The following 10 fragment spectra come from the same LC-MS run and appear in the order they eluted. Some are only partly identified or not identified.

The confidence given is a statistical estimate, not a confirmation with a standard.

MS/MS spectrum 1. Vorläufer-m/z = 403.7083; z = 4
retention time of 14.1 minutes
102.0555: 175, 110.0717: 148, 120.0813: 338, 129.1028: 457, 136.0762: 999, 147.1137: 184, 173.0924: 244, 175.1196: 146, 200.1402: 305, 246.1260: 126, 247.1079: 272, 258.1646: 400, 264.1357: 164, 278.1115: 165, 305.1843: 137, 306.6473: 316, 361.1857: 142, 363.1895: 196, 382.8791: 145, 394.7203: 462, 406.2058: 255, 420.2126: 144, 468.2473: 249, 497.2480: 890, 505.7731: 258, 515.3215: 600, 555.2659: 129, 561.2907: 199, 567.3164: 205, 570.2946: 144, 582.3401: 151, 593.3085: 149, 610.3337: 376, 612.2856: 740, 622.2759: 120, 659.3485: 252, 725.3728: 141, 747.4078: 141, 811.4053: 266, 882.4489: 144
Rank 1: GK[Acetyl]PGEVYNIGGHGER
Match probability: 65%
Not ruled out: [Acetyl]-GKPGEVYNIGGHGER (confidence 15%)
Too few site-determining ions to place the modification firmly.
Observed mass: 1610.804 Da
What each peak is (first sequence): 175.12 y1 | 361.19 y3 | 555.27 y5 | 612.29 y6 | 306.65 y6++ | 725.37 y7 | 363.19 y7++ | 420.21 y8++ | 200.14 a2 | 102.06 Imm-E | 110.07 Imm-H | 136.08 Imm-Y

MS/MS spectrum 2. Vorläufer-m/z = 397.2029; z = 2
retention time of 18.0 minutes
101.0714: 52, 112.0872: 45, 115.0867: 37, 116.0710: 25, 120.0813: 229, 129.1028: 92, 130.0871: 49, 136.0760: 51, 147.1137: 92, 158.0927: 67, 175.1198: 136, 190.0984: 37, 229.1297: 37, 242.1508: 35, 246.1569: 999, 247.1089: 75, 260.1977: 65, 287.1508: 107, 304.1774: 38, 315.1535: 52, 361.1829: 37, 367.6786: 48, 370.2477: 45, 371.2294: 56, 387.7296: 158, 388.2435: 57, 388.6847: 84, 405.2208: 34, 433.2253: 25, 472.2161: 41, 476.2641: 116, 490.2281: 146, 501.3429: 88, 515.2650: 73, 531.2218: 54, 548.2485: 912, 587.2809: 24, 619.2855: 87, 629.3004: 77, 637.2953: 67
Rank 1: unassigned
Observed mass: 792.391 Da

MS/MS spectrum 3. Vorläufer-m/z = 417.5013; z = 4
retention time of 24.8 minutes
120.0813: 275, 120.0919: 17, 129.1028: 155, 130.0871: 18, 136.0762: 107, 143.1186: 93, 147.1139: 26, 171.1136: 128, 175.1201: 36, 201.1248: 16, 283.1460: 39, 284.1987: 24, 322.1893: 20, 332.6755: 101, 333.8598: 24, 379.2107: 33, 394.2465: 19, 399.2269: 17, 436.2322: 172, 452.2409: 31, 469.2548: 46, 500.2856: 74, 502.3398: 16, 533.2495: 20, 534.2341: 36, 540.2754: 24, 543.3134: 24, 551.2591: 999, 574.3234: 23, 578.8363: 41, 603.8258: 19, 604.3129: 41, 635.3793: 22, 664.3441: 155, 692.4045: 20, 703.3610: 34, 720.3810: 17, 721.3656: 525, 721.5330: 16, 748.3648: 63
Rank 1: unassigned
Observed mass: 1665.976 Da

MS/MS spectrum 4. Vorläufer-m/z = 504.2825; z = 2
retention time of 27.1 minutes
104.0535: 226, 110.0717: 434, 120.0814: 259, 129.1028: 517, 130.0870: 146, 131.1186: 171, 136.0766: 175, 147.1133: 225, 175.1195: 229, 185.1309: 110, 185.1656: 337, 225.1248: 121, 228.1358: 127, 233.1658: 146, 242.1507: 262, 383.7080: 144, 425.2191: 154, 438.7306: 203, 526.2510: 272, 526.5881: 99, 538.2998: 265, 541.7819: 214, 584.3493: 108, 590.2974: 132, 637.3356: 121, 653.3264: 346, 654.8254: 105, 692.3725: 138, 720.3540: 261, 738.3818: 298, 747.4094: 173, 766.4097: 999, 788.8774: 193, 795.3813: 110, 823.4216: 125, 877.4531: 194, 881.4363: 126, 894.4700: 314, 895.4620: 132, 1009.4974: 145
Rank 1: IQLDLYSR
Match probability: 95%
Not ruled out: none
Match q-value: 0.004
Observed mass: 1006.550 Da
What each peak is: 175.12 y1 | 425.22 y3 | 538.30 y4 | 653.33 y5 | 766.41 y6 | 383.71 y6++ | 894.47 y7 | 242.15 b2 | 438.73 y7-H2O++ | 225.12 b2-NH3 | 136.08 Imm-Y

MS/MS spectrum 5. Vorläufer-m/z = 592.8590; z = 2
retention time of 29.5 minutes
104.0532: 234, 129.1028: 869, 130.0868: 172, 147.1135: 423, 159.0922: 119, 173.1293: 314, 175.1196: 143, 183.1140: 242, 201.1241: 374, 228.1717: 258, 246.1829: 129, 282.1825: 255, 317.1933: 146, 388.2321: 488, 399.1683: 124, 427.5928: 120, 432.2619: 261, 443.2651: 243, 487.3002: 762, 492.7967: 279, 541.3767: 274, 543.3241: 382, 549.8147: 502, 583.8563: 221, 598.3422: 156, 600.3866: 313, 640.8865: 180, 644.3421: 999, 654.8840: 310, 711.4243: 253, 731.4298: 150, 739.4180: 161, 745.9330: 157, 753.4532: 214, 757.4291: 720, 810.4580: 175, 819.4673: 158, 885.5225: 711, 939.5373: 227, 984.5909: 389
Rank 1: no reliable match
Observed mass: 1183.703 Da

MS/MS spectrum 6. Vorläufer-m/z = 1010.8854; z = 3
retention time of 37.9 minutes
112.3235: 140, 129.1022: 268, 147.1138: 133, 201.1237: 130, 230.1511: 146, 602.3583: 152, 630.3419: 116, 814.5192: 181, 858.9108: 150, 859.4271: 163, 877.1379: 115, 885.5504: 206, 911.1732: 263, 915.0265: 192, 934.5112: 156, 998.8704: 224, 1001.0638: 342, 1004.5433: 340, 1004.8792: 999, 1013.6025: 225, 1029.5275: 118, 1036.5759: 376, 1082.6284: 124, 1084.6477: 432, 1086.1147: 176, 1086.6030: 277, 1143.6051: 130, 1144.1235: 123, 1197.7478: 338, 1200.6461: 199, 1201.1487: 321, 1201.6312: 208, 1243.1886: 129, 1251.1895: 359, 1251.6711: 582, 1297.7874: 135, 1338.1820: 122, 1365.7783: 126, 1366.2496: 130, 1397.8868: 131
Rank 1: unknown
Observed mass: 3029.634 Da

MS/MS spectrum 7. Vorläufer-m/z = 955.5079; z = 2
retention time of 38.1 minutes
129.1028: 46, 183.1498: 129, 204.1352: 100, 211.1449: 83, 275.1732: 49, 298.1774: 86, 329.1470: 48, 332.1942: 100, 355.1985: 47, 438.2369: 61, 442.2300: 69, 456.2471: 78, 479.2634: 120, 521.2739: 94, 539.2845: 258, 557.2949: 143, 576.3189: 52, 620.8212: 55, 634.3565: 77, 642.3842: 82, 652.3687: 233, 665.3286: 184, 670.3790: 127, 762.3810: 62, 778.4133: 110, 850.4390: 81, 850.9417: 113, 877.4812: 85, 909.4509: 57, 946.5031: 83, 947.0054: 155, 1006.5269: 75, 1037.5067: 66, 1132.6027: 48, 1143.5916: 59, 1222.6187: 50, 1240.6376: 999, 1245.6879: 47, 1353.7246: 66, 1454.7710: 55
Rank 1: unknown
Observed mass: 1909.001 Da

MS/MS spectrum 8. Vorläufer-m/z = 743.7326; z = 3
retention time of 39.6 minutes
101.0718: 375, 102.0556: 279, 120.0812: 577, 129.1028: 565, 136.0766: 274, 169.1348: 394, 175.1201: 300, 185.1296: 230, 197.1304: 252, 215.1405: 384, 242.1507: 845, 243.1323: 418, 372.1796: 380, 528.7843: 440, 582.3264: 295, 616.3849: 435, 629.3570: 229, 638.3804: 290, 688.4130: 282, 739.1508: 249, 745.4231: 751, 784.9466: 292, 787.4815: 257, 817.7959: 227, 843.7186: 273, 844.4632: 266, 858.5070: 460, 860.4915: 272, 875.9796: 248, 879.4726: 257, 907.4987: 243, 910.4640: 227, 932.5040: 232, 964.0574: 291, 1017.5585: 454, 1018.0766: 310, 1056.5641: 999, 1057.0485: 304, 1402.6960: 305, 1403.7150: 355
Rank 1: IEEVAAVINSFPGVTHNYLR
Match probability: 80%
Not ruled out: none
Observed mass: 2228.176 Da
What each peak is: 175.12 y1 | 1056.56 y9 | 528.78 y9++ | 844.46 y15++ | 243.13 b2 | 372.18 b3 | 215.14 a2 | 242.15 int(VAA) | 102.06 Imm-E | 120.08 Imm-F | 136.08 Imm-Y

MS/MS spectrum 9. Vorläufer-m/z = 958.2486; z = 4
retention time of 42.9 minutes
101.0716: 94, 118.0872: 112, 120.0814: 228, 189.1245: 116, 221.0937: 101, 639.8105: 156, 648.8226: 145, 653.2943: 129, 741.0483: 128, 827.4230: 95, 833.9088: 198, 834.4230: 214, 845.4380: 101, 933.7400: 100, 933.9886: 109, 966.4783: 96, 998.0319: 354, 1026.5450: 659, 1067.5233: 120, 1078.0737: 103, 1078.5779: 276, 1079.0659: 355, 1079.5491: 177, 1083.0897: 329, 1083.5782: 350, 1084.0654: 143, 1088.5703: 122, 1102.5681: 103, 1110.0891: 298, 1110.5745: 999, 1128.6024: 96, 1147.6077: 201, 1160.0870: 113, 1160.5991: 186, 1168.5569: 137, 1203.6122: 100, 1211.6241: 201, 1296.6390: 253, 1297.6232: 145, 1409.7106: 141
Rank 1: unassigned
Observed mass: 3828.965 Da

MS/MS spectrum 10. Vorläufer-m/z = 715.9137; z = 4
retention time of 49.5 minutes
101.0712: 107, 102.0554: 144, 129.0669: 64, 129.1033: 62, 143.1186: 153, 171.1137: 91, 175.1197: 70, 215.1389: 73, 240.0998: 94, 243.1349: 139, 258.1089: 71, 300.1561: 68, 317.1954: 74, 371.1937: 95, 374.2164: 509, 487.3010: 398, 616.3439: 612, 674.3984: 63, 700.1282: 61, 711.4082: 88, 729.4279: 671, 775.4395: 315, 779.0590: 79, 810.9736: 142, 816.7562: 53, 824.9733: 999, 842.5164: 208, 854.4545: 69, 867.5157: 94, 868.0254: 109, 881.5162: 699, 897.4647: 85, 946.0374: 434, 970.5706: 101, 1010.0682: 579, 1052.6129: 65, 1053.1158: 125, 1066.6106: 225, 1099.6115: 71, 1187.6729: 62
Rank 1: unknown
Observed mass: 2859.626 Da

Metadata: The sample material stems from Desulfofundulus sp. TPOSR. The study asks which enzymes a newly isolated thermophilic sulfate reducer uses to oxidise methanol, since its methyl transferase operon is incomplete. Cells were grown with sulfate and methanol, ethanol or lactate as electron donor, in medium with or without cobalt and vitamin B12, and whole-cell proteomes were compared by label-free quantification. Conditions of this sample: strain: TPOSR (DSM 110707); genome: GCF_011393055.1; material: cells; treatment: lactate (20 mM) as electron donor; time: mid-exponential phase. Digested with trypsin. Instrument = Orbitrap Exploris 480; fragmentation = HCD.